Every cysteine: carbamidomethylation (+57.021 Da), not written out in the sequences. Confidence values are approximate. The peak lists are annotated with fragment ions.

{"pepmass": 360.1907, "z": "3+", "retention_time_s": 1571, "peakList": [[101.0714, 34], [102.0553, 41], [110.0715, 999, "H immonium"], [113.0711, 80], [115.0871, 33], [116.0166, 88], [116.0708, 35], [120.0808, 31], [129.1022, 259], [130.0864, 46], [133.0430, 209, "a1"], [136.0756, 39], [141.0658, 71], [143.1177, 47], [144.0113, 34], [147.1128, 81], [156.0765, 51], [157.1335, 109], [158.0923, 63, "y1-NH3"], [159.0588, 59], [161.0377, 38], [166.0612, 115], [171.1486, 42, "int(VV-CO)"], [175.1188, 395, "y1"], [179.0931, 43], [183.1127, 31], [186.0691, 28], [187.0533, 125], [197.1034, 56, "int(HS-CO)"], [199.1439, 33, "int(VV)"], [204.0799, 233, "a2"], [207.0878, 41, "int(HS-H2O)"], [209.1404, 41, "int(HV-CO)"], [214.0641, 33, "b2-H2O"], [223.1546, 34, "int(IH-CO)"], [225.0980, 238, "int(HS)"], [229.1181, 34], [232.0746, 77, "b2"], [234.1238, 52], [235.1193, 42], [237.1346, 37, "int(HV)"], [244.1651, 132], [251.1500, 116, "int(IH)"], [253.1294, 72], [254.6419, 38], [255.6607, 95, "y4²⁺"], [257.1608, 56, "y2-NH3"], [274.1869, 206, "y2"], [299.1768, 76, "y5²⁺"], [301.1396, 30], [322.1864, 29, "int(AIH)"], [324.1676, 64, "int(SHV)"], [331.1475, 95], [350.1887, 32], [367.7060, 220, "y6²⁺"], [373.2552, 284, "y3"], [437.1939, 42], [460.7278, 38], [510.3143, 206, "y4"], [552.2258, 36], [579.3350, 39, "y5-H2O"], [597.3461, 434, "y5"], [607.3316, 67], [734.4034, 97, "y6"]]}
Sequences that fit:
- CAIHSHVVR (firm)
Formula: C45H75N17O12S; Intensity explained: 67%; Cleavage: one end was not made by the enzyme

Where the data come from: The specimen is from Arabidopsis thaliana. Digestion: trypsin. Tandem mass spectra were obtained on Q Exactive Plus by means of HCD fragmentation.